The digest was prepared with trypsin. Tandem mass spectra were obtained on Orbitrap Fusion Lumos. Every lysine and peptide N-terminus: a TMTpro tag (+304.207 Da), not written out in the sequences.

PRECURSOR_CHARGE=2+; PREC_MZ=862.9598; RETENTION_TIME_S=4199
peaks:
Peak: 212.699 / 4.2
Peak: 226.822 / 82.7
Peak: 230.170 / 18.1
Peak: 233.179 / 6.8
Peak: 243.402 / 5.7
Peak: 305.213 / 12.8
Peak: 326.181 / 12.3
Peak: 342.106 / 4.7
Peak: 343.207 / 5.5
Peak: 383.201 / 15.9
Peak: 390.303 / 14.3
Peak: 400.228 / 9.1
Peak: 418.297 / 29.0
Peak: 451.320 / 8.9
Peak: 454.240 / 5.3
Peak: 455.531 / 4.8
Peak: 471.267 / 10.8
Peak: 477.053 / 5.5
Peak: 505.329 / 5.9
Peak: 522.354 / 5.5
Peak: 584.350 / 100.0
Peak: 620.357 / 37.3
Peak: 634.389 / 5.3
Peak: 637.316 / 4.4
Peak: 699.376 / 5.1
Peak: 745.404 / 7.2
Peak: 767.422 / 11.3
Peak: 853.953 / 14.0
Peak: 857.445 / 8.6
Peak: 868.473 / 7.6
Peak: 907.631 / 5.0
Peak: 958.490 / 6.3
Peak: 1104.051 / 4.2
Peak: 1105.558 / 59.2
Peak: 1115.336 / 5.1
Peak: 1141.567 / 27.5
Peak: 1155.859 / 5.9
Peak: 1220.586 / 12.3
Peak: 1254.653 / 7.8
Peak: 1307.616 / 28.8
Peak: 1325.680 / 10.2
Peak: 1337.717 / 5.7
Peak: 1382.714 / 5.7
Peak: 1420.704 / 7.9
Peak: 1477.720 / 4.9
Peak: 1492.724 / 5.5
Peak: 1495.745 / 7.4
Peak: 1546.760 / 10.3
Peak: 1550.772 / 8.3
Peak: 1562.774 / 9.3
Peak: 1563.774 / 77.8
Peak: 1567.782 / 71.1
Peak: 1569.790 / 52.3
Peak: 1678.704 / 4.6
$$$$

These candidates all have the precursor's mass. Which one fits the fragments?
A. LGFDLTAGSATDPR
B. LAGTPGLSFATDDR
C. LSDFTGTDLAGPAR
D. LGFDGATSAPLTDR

C, which is LSDFTGTDLAGPAR.

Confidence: very strong
Matched peaks: y6 = 584.35, y11 = 1105.56, b3 = 620.36, b1 = 418.30, y13 = 1307.62, b8 = 1141.57, y4-NH3 = 383.20, a1 = 390.30, p-H2O++ = 853.95, cleaved tag = 305.21, y3-NH3 = 326.18, y12 = 1220.59, b4 = 767.42, y5 = 471.27, b10 = 1325.68, y4 = 400.23, y9 = 857.45, b9 = 1254.65, b5 = 868.47, y10 = 958.49, b2 = 505.33, b11 = 1382.71, y3 = 343.21, y5-NH3 = 454.24, y7 = 699.38